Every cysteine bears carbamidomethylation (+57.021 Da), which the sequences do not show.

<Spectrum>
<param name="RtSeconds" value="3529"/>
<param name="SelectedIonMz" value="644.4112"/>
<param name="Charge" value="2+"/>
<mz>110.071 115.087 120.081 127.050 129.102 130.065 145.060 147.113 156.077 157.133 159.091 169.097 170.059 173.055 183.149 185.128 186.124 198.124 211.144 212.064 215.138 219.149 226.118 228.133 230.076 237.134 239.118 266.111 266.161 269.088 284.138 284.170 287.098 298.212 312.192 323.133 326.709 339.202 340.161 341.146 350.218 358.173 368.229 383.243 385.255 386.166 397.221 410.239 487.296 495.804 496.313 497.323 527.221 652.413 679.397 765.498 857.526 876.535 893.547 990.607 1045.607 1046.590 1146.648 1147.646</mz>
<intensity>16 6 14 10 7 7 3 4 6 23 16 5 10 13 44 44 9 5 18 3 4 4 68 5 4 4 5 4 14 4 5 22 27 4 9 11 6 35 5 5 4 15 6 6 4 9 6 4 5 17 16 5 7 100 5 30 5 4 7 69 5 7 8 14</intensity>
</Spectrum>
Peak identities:
mz,ion
385.26,y3 +PLR
652.41,y6 +PVA
326.71,y6(2+)
765.50,y7 +L
893.55,y8 +Q
990.61,y9 +P
495.80,y9(2+)
185.13,b2 +AL
298.21,b3 +L
368.23,y3-NH3
876.54,y8-NH3
487.30,y9-NH3(2+)
157.13,a2
339.20,LPQ internal
Hits:
- ALLPQLPVAPLR [99%]
Modifications: none | Formula: C61H106N16O14 | Calculated monoisotopic mass: 1286.8074 Da | Precursor mass error: +0.3 ppm | Explained intensity: 41% | Bond coverage: 6 of 11 | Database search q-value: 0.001 | Stretches of unproven order: A1-L2, P7-A9, P10-R12

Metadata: Enzymatic digestion was performed using trypsin. Instrument = Q Exactive; fragmentation = HCD.